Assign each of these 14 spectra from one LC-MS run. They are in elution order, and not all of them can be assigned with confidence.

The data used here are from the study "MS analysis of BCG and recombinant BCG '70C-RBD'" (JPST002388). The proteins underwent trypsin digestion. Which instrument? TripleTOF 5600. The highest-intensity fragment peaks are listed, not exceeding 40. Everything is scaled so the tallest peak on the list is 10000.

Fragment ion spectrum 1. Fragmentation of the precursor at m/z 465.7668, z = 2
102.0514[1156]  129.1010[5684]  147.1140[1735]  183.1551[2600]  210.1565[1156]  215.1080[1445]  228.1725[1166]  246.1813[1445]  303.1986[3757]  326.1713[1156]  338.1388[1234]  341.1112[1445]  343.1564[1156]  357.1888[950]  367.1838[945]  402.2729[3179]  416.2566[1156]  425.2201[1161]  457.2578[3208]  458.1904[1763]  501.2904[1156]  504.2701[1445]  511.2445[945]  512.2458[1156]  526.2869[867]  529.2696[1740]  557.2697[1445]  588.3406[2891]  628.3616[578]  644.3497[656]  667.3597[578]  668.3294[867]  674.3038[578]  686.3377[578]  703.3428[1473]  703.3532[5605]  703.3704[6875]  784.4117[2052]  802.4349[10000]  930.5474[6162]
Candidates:
  KVDGEVGVK (almost certain, 99%)
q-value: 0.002
Ions assigned:
147.1140 → y1 +K
246.1813 → y2 +V
303.1986 → y3 +G
402.2729 → y4 +V
588.3406 → y6 +GE
703.3704 → y7 +D
802.4349 → y8 +V
228.1725 → b2 +KV
529.2696 → b5 +DGE
784.4117 → b8 +VGV
129.1010 → y1-H2O
686.3377 → y7-NH3
210.1565 → b2-H2O
326.1713 → b3-NH3
511.2445 → b5-H2O
512.2458 → b5-NH3
667.3597 → b7-H2O
668.3294 → b7-NH3
457.2578 → parent-NH3^2+
215.1080 → int. VD

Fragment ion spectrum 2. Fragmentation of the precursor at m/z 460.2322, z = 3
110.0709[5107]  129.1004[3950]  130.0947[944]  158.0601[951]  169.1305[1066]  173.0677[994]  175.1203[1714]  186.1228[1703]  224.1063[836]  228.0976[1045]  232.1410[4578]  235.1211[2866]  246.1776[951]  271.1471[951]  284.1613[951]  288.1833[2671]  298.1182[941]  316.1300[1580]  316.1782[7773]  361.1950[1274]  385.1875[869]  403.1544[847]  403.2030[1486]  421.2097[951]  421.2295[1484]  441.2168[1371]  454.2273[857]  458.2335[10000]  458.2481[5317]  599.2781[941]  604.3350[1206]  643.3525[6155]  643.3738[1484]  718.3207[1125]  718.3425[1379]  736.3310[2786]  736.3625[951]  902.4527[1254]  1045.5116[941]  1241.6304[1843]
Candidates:
  HPVSPW[Dioxidation]GKPEGR (highly likely, 90%)
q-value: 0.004
Ions assigned:
175.1203 → y1 +R
232.1410 → y2 +G
361.1950 → y3 +E
458.2335 → y4 +P
643.3525 → y6 +GK
1045.5116 → y9 +SPW[Dioxidation]
1241.6304 → y11 +PV
235.1211 → b2 +HP
421.2097 → b4 +VS
736.3310 → b6 +PW[Dioxidation]
441.2168 → y4-NH3
316.1782 → b3-H2O
403.2030 → b4-H2O
718.3207 → b6-H2O
454.2273 → parent-H2O^3+
186.1228 → int. GK
284.1613 → int. PVS
316.1300 → int. PW[Dioxidation]
599.2781 → int. PVSPW[Dioxidation]
110.0709 → imm(H)

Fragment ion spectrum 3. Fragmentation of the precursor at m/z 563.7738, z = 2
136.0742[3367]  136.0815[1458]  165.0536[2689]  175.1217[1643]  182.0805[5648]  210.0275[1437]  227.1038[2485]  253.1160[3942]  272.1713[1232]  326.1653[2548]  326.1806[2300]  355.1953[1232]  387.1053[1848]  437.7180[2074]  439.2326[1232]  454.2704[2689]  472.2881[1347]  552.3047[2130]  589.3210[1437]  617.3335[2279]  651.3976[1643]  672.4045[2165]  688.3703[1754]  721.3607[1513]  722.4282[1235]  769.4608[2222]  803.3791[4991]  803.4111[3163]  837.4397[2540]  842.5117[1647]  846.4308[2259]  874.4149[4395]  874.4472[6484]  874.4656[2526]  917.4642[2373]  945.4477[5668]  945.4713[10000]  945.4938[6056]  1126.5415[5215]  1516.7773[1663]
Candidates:
  KPEVYADAAY (almost certain, 99%)
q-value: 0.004
Ions assigned:
182.0805 → y1 +Y
253.1160 → y2 +A
355.1953 → b3 +KPE
454.2704 → b4 +V
617.3335 → b5 +Y
688.3703 → b6 +A
803.3791 → b7 +D
874.4149 → b8 +A
437.7180 → b8^2+
945.4713 → b9 +A
846.4308 → a8
917.4642 → a9
1126.5415 → parent
326.1653 → int. PEV
136.0742 → imm(Y)

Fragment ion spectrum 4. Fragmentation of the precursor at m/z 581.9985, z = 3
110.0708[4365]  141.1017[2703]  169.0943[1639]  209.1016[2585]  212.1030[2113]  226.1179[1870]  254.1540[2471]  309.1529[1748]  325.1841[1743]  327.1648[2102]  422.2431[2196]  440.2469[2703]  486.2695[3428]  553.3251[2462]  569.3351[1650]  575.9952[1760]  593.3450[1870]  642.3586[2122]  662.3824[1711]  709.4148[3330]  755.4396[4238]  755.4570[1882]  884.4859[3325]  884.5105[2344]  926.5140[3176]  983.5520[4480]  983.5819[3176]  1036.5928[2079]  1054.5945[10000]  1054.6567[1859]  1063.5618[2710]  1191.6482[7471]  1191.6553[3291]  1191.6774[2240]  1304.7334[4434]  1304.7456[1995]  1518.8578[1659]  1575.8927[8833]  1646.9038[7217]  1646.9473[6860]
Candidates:
  PAGTLIHAVELRPGGGAK (almost certain, 99%)
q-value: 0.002
Ions assigned:
486.2695 → y6
642.3586 → y7 +R
755.4570 → y8 +L
884.4859 → y9 +E
983.5520 → y10 +V
1054.5945 → y11 +A
1191.6553 → y12 +H
1304.7456 → y13 +I
709.4148 → y14^2+ +L
1518.8578 → y15 +T
1575.8927 → y16 +G
1646.9473 → y17 +A
169.0943 → b2 +PA
226.1179 → b3 +G
327.1648 → b4 +T
440.2469 → b5 +L
553.3251 → b6 +I
1036.5928 → y11-H2O
309.1529 → b4-H2O
422.2431 → b5-H2O
141.1017 → a2
575.9952 → parent-H2O^3+
209.1016 → int. HA
212.1030 → int. PGG
110.0708 → imm(H)

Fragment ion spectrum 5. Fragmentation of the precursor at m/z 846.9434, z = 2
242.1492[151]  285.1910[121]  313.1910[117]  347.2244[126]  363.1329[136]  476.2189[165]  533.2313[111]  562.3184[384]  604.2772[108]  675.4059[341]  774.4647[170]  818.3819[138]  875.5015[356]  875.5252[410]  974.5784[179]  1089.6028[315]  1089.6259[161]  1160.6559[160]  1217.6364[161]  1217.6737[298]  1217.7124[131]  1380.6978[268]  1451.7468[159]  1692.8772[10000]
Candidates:
  LGAAM[Dioxidation]GADVTVLSQSLK (highly likely, 90%)
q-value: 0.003
Ions assigned:
347.2244 → y3 +SLK
562.3184 → y5 +SQ
675.4059 → y6 +L
774.4647 → y7 +V
875.5252 → y8 +T
974.5784 → y9 +V
1089.6259 → y10 +D
1160.6559 → y11 +A
1217.6737 → y12 +G
1380.6978 → y13 +M[Dioxidation]
1451.7468 → y14 +A
242.1492 → b3 +LGA
313.1910 → b4 +A
476.2189 → b5 +M[Dioxidation]
533.2313 → b6 +G
604.2772 → b7 +A
818.3819 → b9 +DV
285.1910 → a4
1692.8772 → parent
363.1329 → int. GAAM[Dioxidation]

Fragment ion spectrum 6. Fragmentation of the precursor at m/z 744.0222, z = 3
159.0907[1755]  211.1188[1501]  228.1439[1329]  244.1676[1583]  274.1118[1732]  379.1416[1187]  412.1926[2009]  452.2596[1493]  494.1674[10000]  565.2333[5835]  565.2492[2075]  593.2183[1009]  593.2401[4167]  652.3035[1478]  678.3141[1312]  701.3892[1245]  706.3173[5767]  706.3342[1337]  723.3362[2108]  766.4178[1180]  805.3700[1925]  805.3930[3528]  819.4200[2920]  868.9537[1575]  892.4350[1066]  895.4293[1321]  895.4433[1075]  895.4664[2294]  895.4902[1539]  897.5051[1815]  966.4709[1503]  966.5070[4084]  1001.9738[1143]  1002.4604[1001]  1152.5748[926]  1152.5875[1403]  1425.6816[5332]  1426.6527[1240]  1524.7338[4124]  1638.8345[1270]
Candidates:
  ARC[Trioxidation]DVLVSADWAESNLHAPK (highly likely, 90%)
Ions assigned:
244.1676 → y2 +PK
452.2596 → y4 +HA
766.4178 → y7 +SNL
895.4664 → y8 +E
966.5070 → y9 +A
1152.5748 → y10 +W
1425.6816 → y13 +SAD
1524.7338 → y14 +V
819.4200 → y15^2+ +L
868.9537 → y16^2+ +V
1001.9738 → y18^2+ +C[Trioxidation]D
228.1439 → b2 +AR
379.1416 → b3 +C[Trioxidation]
494.1674 → b4 +D
593.2401 → b5 +V
706.3173 → b6 +L
805.3930 → b7 +V
892.4350 → b8 +S
211.1188 → b2-NH3
565.2492 → a5
159.0907 → imm(W)
1002.4604 → y18^2+ iso1

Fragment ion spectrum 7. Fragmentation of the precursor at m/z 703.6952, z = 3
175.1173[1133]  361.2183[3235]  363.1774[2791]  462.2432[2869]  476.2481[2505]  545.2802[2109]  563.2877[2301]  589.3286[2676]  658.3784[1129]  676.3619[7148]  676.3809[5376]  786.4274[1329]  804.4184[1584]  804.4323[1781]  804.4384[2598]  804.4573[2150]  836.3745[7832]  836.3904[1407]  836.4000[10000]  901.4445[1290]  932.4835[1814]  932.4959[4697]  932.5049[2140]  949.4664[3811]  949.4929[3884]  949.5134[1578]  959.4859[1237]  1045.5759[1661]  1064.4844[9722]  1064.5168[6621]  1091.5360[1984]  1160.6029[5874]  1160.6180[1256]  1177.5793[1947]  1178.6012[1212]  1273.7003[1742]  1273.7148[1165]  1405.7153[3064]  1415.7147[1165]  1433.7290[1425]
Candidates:
  PGAHVTLQQLDLC[Carbamidomethyl]SLDSVR (almost certain, 99%)
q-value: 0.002
Ions assigned:
175.1173 → y1 +R
361.2183 → y3 +SV
476.2481 → y4 +D
589.3286 → y5 +L
676.3619 → y6 +S
836.3904 → y7 +C[Carbamidomethyl]
949.4664 → y8 +L
1064.5168 → y9 +D
1177.5793 → y10 +L
363.1774 → b4
462.2432 → b5 +V
563.2877 → b6 +T
676.3809 → b7 +L
804.4384 → b8 +Q
932.4959 → b9 +Q
1045.5759 → b10 +L
1160.6029 → b11 +D
1273.7003 → b12 +L
1433.7290 → b13 +C[Carbamidomethyl]
545.2802 → b6-H2O
658.3784 → b7-H2O
786.4274 → b8-H2O
1415.7147 → b13-H2O
959.4859 → b18-NH3^2+
1405.7153 → a13
1178.6012 → y10 iso1

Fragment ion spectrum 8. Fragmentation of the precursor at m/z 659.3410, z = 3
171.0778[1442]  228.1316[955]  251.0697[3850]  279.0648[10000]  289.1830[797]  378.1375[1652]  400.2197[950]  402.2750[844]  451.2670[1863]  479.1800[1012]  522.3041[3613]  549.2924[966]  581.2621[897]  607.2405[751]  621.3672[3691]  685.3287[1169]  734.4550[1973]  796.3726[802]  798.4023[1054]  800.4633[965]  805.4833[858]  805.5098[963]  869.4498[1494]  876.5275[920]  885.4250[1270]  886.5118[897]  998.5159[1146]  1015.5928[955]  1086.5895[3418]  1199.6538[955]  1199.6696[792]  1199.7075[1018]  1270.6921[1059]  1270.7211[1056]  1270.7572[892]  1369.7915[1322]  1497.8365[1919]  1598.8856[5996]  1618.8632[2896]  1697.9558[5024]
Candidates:
  DM[Dioxidation]VTGAVALAEFTHVIAAK (highly likely, 90%)
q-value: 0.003
Ions assigned:
289.1830 → y3 +AAK
402.2750 → y4 +I
886.5118 → y8
1086.5895 → y10 +AE
1199.6696 → y11 +L
1270.7211 → y12 +A
1369.7915 → y13 +V
1497.8365 → y15 +GA
1598.8856 → y16 +T
1697.9558 → y17 +V
279.0648 → b2 +DM[Dioxidation]
378.1375 → b3 +V
479.1800 → b4 +T
607.2405 → b6 +GA
621.3672 → y6-NH3
998.5159 → y9-NH3
251.0697 → a2
228.1316 → int. GAV
451.2670 → int. THVI

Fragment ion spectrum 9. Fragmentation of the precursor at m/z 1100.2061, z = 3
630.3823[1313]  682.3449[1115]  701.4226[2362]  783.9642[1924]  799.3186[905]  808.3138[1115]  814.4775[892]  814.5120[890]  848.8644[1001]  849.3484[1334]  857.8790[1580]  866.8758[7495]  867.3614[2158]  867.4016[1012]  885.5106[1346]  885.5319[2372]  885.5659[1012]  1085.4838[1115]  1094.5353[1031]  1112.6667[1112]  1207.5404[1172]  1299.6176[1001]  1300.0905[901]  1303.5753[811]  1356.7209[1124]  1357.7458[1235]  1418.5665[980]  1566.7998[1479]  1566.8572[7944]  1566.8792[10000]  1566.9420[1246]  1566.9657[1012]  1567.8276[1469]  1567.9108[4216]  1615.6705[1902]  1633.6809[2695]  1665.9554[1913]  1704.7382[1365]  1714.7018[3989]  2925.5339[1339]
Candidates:
  GGNPLFQSHM[Oxidation]W[Dioxidation]DGSAVPIDENLAIAQELLK (about even, 40%)
Ions assigned:
630.3823 → y5
701.4226 → y6 +A
814.5120 → y7 +I
885.5319 → y8 +A
1112.6667 → y10 +NL
1356.7209 → y12 +DE
1566.8792 → y14 +PI
783.9642 → y14^2+
1665.9554 → y15 +V
1085.4838 → b10
1303.5753 → b11 +W[Dioxidation]
1418.5665 → b12 +D
1633.6809 → b15 +GSA
866.8758 → b16^2+ +V
1207.5404 → b22^2+
1299.6176 → b24^2+ +AI
1615.6705 → b15-H2O
1714.7018 → b16-H2O
857.8790 → b16-H2O^2+
1094.5353 → parent-NH3^3+
682.3449 → int. PIDENL
1357.7458 → y12 iso1

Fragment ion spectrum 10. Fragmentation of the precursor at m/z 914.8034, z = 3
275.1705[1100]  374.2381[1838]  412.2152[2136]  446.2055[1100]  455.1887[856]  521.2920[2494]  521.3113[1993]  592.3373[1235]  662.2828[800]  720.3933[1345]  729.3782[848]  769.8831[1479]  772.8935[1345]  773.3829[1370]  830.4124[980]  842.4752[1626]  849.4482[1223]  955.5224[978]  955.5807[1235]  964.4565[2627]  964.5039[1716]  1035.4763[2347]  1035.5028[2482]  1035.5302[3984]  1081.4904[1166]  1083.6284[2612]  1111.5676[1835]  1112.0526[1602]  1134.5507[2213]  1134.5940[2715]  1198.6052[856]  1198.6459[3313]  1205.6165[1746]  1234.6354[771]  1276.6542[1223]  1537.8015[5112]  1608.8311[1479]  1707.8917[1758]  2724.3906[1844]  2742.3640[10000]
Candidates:
  IGLINW[Dioxidation]LIQDPGNAAVADEQAFVQK (more likely than not, 80%)
Ions assigned:
275.1705 → y2 +QK
374.2381 → y3 +V
521.3113 → y4 +F
592.3373 → y5 +A
720.3933 → y6 +Q
849.4482 → y7 +E
964.4565 → y8 +D
1035.5028 → y9 +A
1134.5940 → y10 +V
1205.6165 → y11 +A
1276.6542 → y12 +A
772.8935 → y15^2+ +PGN
830.4124 → y16^2+ +D
729.3782 → b6
842.4752 → b7 +L
955.5807 → b8 +I
1083.6284 → b9 +Q
1198.6459 → b10 +D
1537.8015 → b14
1608.8311 → b15 +A
1707.8917 → b16 +V
446.2055 → int. INW[Dioxidation]
773.3829 → y15^2+ iso1

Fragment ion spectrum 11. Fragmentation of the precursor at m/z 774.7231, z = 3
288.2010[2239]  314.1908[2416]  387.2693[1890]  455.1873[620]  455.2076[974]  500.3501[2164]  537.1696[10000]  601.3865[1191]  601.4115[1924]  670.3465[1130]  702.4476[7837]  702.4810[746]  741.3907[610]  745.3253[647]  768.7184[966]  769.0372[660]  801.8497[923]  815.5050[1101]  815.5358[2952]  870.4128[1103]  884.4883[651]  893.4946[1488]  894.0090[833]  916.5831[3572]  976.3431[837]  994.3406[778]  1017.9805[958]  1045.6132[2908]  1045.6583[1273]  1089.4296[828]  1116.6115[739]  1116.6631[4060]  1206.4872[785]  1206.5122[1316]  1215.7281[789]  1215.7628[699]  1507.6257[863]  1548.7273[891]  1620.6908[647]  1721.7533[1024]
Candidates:
  GRGC[Trioxidation]DPESGSLVAETLTTLVLR (highly likely, 85%)
Ions assigned:
288.2010 → y2 +LR
387.2693 → y3 +V
500.3501 → y4 +L
601.4115 → y5 +T
702.4476 → y6 +T
815.5358 → y7 +L
916.5831 → y8 +T
1045.6132 → y9 +E
1116.6631 → y10 +A
1215.7281 → y11 +V
893.4946 → y17^2+
537.1696 → b5
994.3406 → b10
1206.5122 → b12 +LV
1507.6257 → b15 +AET
1620.6908 → b16 +L
1721.7533 → b17 +T
1017.9805 → b20^2+ +TLV
884.4883 → y17-H2O^2+
976.3431 → b10-H2O
1089.4296 → b11-H2O
745.3253 → b15-H2O^2+
801.8497 → b16-H2O^2+
768.7184 → parent-H2O^3+
769.0372 → parent-NH3^3+
894.0090 → y17^2+ iso1

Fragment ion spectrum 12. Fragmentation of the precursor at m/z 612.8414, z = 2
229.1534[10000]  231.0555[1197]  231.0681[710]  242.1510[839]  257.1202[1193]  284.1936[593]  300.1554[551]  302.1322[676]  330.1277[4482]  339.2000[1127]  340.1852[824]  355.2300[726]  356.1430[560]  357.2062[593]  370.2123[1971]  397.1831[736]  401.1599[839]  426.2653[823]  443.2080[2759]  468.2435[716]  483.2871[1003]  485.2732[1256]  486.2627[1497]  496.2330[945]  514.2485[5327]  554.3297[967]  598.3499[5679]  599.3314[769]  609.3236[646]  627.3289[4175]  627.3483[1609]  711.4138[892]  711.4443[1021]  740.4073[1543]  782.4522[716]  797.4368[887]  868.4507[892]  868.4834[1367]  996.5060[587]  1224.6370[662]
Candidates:
  DDVLAILGAQPL (almost certain, 99%)
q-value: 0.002
Ions assigned:
229.1534 → y2 +PL
357.2062 → y3 +Q
485.2732 → y5 +GA
598.3499 → y6 +L
711.4443 → y7 +I
782.4522 → y8 +A
231.0555 → b2 +DD
330.1277 → b3 +V
443.2080 → b4 +L
514.2485 → b5 +A
627.3289 → b6 +I
740.4073 → b7 +L
797.4368 → b8 +G
868.4834 → b9 +A
996.5060 → b10 +Q
339.2000 → y3-H2O
340.1852 → y3-NH3
468.2435 → y5-NH3
496.2330 → b5-H2O
609.3236 → b6-H2O
302.1322 → a3
599.3314 → a6
242.1510 → int. LGA
257.1202 → int. GAQ
284.1936 → int. VLA
355.2300 → int. AILG

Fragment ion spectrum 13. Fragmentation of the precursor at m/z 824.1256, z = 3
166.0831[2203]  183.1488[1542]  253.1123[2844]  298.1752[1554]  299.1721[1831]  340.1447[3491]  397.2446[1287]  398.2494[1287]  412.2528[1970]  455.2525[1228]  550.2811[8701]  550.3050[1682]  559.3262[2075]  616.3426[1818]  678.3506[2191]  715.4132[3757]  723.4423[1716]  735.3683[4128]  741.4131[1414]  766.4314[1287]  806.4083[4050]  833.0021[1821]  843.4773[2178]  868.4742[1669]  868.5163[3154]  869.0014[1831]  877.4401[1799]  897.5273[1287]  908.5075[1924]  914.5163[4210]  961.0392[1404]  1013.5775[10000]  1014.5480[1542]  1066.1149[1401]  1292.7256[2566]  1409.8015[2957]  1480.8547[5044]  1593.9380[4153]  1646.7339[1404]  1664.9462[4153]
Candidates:
  VAQIFGVQAVPTVVALAAGQPISSF (almost certain, 99%)
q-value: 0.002
Ions assigned:
166.0831 → y1 +F
253.1123 → y2 +S
340.1447 → y3 +S
550.2811 → y5 +PI
678.3506 → y6 +Q
735.3683 → y7 +G
806.4083 → y8 +A
877.4401 → y9 +A
299.1721 → b3 +VAQ
412.2528 → b4 +I
559.3262 → b5 +F
616.3426 → b6 +G
715.4132 → b7 +V
843.4773 → b8 +Q
914.5163 → b9 +A
1013.5775 → b10 +V
1409.8015 → b14
1480.8547 → b15 +A
1593.9380 → b16 +L
1664.9462 → b17 +A
1292.7256 → b13-H2O
298.1752 → int. VPT
397.2446 → int. VPTV

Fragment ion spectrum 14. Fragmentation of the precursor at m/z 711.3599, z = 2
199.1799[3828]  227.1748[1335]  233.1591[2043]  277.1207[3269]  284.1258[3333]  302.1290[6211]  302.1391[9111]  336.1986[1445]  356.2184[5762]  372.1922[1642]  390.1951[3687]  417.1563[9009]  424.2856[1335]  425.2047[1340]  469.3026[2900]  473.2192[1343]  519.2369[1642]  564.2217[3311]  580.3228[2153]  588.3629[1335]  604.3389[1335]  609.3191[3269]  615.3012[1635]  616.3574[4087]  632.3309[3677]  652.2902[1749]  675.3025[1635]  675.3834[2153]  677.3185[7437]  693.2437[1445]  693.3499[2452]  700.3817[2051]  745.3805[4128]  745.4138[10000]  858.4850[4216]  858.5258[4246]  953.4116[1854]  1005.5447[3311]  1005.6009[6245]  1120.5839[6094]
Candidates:
  LIELFELFDPAD (almost certain, 99%)
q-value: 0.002
Ions assigned:
302.1391 → y3 +PAD
417.1563 → y4 +D
564.2217 → y5 +F
677.3185 → y6 +L
953.4116 → y8 +FE
227.1748 → b2 +LI
356.2184 → b3 +E
469.3026 → b4 +L
616.3574 → b5 +F
745.4138 → b6 +E
858.4850 → b7 +L
1005.5447 → b8 +F
1120.5839 → b9 +D
284.1258 → y3-H2O
199.1799 → a2
588.3629 → a5
277.1207 → int. FE
372.1922 → int. ELF-H2O
390.1951 → int. ELF
519.2369 → int. ELFE